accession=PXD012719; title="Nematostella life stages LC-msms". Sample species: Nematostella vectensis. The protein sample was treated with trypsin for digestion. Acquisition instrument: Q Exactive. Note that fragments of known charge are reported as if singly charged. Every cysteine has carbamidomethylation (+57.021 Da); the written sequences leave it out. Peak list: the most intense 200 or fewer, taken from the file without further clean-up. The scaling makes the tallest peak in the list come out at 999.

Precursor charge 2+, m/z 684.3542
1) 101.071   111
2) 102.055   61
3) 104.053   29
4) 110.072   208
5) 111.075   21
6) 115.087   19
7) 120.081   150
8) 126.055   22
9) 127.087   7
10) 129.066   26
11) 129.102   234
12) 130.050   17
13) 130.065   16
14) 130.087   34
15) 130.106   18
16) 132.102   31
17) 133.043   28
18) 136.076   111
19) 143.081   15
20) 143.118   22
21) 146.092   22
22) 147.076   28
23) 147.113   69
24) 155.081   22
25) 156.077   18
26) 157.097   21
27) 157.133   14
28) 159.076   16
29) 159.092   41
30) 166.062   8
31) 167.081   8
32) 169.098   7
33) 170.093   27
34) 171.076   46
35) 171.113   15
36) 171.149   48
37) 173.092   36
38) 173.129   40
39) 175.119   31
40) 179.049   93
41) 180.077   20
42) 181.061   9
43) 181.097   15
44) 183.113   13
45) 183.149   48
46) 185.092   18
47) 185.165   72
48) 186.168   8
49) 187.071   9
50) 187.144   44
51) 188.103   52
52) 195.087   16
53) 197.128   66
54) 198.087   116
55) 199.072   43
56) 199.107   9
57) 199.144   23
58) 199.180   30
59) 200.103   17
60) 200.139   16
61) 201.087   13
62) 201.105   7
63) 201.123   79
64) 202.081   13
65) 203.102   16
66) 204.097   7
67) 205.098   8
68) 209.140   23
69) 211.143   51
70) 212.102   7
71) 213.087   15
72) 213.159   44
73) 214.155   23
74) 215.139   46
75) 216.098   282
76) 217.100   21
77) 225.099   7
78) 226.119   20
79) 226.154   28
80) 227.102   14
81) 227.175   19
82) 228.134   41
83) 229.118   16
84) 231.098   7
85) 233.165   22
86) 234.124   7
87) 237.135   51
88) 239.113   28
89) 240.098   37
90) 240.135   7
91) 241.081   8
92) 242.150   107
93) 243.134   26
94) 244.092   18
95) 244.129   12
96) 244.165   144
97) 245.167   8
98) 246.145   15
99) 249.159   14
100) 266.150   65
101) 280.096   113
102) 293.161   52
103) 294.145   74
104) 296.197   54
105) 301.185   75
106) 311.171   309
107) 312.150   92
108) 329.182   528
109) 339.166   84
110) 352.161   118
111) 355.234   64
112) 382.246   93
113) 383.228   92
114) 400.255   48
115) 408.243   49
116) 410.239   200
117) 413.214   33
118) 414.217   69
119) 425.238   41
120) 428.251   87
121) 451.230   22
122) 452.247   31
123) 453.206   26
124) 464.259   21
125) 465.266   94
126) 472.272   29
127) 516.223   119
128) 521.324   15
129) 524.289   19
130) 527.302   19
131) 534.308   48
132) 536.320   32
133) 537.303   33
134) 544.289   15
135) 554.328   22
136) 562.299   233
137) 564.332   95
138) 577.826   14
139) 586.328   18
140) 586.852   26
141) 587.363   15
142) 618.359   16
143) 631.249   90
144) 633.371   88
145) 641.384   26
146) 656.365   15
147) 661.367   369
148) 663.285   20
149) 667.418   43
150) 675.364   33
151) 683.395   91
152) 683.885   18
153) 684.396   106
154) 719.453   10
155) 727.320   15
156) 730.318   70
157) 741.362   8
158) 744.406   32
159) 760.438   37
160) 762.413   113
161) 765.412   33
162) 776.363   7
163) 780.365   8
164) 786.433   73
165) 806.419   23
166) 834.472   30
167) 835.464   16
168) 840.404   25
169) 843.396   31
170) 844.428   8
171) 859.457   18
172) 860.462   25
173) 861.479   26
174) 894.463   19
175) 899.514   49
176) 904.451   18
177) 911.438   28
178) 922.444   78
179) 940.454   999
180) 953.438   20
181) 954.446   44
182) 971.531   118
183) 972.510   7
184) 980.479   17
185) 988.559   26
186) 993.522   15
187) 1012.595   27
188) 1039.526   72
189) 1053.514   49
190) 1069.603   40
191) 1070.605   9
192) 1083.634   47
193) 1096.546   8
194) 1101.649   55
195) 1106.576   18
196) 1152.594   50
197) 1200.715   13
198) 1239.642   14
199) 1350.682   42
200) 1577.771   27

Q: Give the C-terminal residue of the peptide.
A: Cysteine [C].

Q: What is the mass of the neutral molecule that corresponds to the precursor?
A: It is 1366.694 Da, since (m/z − 1.00728) × 2 gives that value.

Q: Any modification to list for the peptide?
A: No.

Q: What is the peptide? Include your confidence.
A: QSLVPLVDHVTC, 0.99

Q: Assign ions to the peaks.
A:
mz,ion
101.071,a1+
110.072,imm. H
111.075,imm. H M+1
133.043,imm. C(cam)
173.129,SL-CO internal
179.049,y1+
183.113,SL-H2O internal
183.149,PL-CO internal
185.165,LV-CO internal
186.168,LV-CO internal M+1
188.103,a2+
197.128,VP internal
198.087,b2-H2O+
199.072,b2-NH3+
201.123,SL internal
209.140,HV-CO internal
211.143,PL internal
213.159,LV internal
216.098,b2+
217.100,b2+ M+1
237.135,HV internal
280.096,y2+
301.185,a3+
311.171,b3-H2O+
329.182,b3+
352.161,VDH internal
400.255,a4+
410.239,b4-H2O+
425.238,PLVD internal
428.251,b4+
451.230,VDHV internal
453.206,DHVT internal
516.223,y4+
562.299,PLVDH internal
586.328,b11-H2O++
631.249,y5+
661.367,PLVDHV internal
730.318,y6+
834.472,b8-H2O+
835.464,b8-NH3+
843.396,y7+
922.444,y8-H2O+
940.454,y8+
971.531,b9-H2O+
972.510,b9-NH3+
1039.526,y9+
1239.642,y11+

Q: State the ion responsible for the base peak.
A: The peak at m/z 940.454 is the ion y8+, which here means the last 8 residues (PLVDHVTC), charge 1+.

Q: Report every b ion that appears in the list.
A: b2, b3 and b4.

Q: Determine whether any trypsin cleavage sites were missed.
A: No missed cleavages.